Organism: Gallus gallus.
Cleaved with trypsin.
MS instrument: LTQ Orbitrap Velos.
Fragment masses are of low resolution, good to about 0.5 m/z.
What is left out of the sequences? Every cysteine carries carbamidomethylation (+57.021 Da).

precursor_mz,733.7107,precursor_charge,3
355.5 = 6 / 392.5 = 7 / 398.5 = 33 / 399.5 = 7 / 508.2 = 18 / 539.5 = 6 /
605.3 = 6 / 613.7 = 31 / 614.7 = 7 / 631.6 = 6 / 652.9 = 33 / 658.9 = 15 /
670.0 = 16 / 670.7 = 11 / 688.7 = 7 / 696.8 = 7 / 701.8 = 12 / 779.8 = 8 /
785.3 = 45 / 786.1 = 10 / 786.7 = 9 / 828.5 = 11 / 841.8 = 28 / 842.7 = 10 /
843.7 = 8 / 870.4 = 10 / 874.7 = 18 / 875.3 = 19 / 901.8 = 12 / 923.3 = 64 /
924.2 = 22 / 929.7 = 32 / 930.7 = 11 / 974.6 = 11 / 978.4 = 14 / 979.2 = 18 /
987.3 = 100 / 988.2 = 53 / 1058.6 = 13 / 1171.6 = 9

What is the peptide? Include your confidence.
IIQYLTELPENKEDDPGPK, secure

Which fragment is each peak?
398.5: y4; 399.5: y4 M+1; 613.7: y11²⁺; 631.6: b5; 670.0: y12²⁺; 785.3: y14²⁺; 786.7: b13²⁺; 841.8: y15²⁺; 901.8: b15²⁺; 923.3: y16²⁺; 974.6: b8; 987.3: y17²⁺

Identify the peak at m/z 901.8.
m/z 901.8 represents b15²⁺, namely the first 15 residues (IIQYLTELPENKEDD), charge 2+.

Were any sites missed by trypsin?
1: after K12.

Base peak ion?
You are looking at y17²⁺ at m/z 987.3, which corresponds to the last 17 residues (QYLTELPENKEDDPGPK), charge 2+.

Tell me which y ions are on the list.
y4, y11, y12, y14, y15, y16 and y17.